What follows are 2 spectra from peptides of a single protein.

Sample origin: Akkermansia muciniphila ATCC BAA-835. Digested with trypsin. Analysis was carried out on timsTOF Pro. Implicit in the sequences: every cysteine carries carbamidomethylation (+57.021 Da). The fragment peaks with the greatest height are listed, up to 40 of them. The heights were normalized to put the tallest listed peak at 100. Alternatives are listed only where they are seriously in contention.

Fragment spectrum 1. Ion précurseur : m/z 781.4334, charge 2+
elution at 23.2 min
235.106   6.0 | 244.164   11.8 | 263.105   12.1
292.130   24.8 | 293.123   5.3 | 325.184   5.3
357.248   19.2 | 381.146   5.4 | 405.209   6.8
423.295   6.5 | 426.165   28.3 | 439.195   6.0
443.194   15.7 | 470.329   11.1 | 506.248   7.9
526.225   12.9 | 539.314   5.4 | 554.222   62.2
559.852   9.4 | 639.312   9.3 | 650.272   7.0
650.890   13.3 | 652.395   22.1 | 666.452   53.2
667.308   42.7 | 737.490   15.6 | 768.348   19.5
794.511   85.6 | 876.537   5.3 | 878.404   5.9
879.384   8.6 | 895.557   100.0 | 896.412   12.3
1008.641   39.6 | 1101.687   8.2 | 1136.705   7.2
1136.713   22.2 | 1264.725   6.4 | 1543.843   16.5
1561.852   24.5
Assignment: DFYQLTGAPVLLPK
Match confidence: 0.99
Assigned peaks:
235.106   6.0 a2 | 244.164   11.8 y2 | 263.105   12.1 b2
292.130   24.8 int. YQ | 293.123   5.3 ? | 325.184   5.3 int. GAPV
357.248   19.2 y3 | 381.146   5.4 ? | 405.209   6.8 int. YQL
423.295   6.5 int. PVLL | 426.165   28.3 b3 | 439.195   6.0 int. FYQ
443.194   15.7 ? | 470.329   11.1 y4 | 506.248   7.9 ?
526.225   12.9 a4 | 539.314   5.4 ? | 554.222   62.2 b4
559.852   9.4 y11-18^2 | 639.312   9.3 a5 | 650.272   7.0 ?
650.890   13.3 ? | 652.395   22.1 ? | 666.452   53.2 y6
667.308   42.7 b5 | 737.490   15.6 y7 | 768.348   19.5 b6
794.511   85.6 y8 | 876.537   5.3 ? | 878.404   5.9 b8-18
879.384   8.6 b8-17 | 895.557   100.0 y9 | 896.412   12.3 b8
1008.641   39.6 y10 | 1101.687   8.2 ? | 1136.705   7.2 y11
1136.713   22.2 ? | 1264.725   6.4 ? | 1543.843   16.5 ?
1561.852   24.5 p

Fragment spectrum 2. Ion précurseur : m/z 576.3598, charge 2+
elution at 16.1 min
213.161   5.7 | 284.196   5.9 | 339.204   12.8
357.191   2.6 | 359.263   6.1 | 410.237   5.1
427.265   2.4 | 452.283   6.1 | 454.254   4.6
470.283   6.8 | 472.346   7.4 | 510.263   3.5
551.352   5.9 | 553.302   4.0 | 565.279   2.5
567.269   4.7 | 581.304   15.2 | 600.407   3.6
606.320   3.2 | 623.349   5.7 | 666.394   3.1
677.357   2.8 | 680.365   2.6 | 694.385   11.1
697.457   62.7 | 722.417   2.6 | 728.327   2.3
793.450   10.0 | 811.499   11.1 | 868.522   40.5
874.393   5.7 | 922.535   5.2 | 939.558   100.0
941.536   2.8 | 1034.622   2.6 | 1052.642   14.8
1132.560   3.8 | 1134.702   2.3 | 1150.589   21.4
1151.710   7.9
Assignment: VIAGNPQLLVK
Match confidence: 0.99
Assigned peaks:
213.161   5.7 b2 | 284.196   5.9 b3 | 339.204   12.8 int. PQL
357.191   2.6 ? | 359.263   6.1 y3 | 410.237   5.1 ?
427.265   2.4 ? | 452.283   6.1 int. PQLL | 454.254   4.6 ?
470.283   6.8 y9^2 | 472.346   7.4 y4 | 510.263   3.5 ?
551.352   5.9 int. PQLLV | 553.302   4.0 ? | 565.279   2.5 ?
567.269   4.7 ? | 581.304   15.2 ? | 600.407   3.6 y5
606.320   3.2 ? | 623.349   5.7 ? | 666.394   3.1 ?
677.357   2.8 ? | 680.365   2.6 b7 | 694.385   11.1 ?
697.457   62.7 y6 | 722.417   2.6 ? | 728.327   2.3 ?
793.450   10.0 b8 | 811.499   11.1 y7 | 868.522   40.5 y8
874.393   5.7 ? | 922.535   5.2 y9-17 | 939.558   100.0 y9
941.536   2.8 ? | 1034.622   2.6 ? | 1052.642   14.8 y10
1132.560   3.8 ? | 1134.702   2.3 ? | 1150.589   21.4 ?
1151.710   7.9 p

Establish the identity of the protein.
Glycoside hydrolase family 31 (Amuc_1008, B2UQU9).

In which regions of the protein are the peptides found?
DFYQLTGAPVLLPK (263-276), VIAGNPQLLVK (817-827).

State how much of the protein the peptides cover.
Residues covered: 25; residues in the protein: 1311; coverage: 2%.